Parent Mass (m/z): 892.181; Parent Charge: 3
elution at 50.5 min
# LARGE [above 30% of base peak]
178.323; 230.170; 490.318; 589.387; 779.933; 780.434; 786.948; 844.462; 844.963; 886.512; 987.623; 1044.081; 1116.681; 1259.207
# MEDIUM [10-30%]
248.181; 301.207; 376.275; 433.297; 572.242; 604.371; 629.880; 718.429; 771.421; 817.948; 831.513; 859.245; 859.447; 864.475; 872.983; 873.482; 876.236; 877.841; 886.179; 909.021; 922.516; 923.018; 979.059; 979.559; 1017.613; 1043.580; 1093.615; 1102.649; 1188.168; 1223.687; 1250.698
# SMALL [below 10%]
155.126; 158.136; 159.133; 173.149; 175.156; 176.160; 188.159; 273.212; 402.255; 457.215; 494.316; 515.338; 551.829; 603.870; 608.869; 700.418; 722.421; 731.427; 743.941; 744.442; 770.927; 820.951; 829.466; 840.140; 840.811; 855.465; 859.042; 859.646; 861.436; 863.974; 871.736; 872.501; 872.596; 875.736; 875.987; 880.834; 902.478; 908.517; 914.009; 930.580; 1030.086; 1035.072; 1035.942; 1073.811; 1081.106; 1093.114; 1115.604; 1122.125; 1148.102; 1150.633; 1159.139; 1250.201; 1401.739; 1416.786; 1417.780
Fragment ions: 230.170 (intact tag), 273.212 (a1), 301.207 (b1), 376.275 (y1), 402.255 (b2), 433.297 (y2), 457.215 (internal DRGQ), 490.318 (y3), 494.316 (b5^2), 515.338 (b3), 551.829 (b6^2), 589.387 (y4), 629.880 (b7^2), 700.418 (y5-H2O), 718.429 (y5), 722.421 (b9^2), 770.927 (b10-H2O^2), 771.421 (b10-NH3^2), 779.933 (b10^2), 780.434 (b10^2+i), 786.948 (y13^2), 820.951 (b11-NH3^2), 829.466 (b11^2), 831.513 (y6), 844.462 (y14^2), 844.963 (y14^2+i), 863.974 (b12-H2O^2), 864.475 (b12-NH3^2), 872.596 (b4), 872.983 (b12^2), 873.482 (b12^2+i), 886.179 (prec-H2O^3), 886.512 (prec-NH3^3), 914.009 (b13-NH3^2), 922.516 (b13^2), 923.018 (b13^2+i), 930.580 (y7), 979.059 (b14^2), 979.559 (b14^2+i), 987.623 (b5), 1017.613 (y8), 1035.072 (b15-NH3^2), 1043.580 (b15^2), 1044.081 (b15^2+i), 1093.114 (b16^2), 1093.615 (b16^2+i), 1102.649 (b6), 1116.681 (y9), 1416.786 (y12), 1417.780 (y12+i)
Top candidate: [TMT6plex]-ATLK[TMT6plex]DDRGQDVSVLEVGGK[TMT6plex] (0.99)
Mods: a TMT 6/10/11-plex tag on the N-terminus, a TMT 6/10/11-plex tag on K4 and a TMT 6/10/11-plex tag on K19
Theoretical neutral mass: 2673.5270 Da
Matched intensity: 71%
Bonds covered: 17 of 18
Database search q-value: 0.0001
Source protein: Myomesin 2 (Myom2, Q14BI5)
Position in protein: 1200-1218
Taxon: Mus musculus
Neutral mass: 2673.521 Da
Order not fixed by the main ion series: G8-Q9

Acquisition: Origin (species): Mus musculus. The study asks how the natural compound Corylin delays aging in mice, using proteome, phosphoproteome and lysine acetylome profiling of quadriceps, kidney and liver from male and female mice. Young, aged, and aged Corylin-treated mice are compared, with samples multiplexed by TMT 10-plex labeling alongside a pooled reference channel. These runs are the phosphoproteome part. Experimental condition: strain: C57BL/6J; material: quadriceps muscle; extract: TiO2 phosphopeptide enrichment (acetyl-lysine flow-through); sex: male; mixed groups: young, aged, aged + Corylin, pooled reference. Protease used: trypsin. Instrument | Orbitrap Fusion Lumos.